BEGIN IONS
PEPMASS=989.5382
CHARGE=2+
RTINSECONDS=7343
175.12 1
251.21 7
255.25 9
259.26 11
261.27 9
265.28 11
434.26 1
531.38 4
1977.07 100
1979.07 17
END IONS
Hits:
1. [+304.2071]-LIPGC[+57.0215]EVIQATPYGR, 60%
Measured neutral mass: 1977.062 Da
Peak annotations: {"y1": 175.12, "b2": 531.38}

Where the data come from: Sample origin: Cricetulus griseus. Conditions of this sample: run type: fraction series; strain: CHO-K1 GS; material: cells; extract: tryptic peptides, high pH reversed-phase fraction; fraction: fraction 3. Digestion protease: trypsin. The spectra were recorded on timsTOF Pro.